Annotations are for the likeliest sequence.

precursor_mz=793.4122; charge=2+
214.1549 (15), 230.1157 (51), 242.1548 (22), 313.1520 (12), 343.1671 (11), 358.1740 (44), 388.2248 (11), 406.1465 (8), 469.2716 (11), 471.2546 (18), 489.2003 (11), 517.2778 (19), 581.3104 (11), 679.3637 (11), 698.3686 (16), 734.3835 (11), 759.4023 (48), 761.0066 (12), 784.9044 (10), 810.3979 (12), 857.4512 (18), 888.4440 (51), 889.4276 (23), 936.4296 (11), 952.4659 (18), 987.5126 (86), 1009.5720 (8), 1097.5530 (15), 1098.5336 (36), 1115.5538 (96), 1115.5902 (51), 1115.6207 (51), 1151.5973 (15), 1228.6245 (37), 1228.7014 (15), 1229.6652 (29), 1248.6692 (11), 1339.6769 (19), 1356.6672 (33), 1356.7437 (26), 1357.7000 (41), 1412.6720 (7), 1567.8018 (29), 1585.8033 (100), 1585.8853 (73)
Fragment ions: b(2) 230.12 | b(3) 358.17 | y(3) 388.22 | b(4) 471.25 | y(4) 517.28 | b(5)-H2O 581.31 | y(12)-NH3 2+ 734.38 | y(6) 759.40 | precursor-NH3 2+ 784.90 | b(7)-NH3 810.40 | y(7) 888.44 | y(8) 987.51 | y(9)-H2O 1097.55 | y(9)-NH3 1098.53 | y(9) 1115.55 | y(11)-NH3 1339.68
Proposed peptide: TQQIQVEELENVR (confidence 0.99)
PTMs: none
Calculated mass: 1584.8107 Da
Matched intensity: 43%
Bonds covered: 8 of 12
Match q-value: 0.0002
Taxon: Fasciola hepatica
Measured neutral mass: 1584.810 Da
Stretches of unproven order: T1-Q2, E8-L9, N11-R13

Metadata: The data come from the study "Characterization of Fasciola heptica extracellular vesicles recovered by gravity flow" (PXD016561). The sample was obtained from Fasciola hepatica. The protein sample was treated with trypsin for digestion.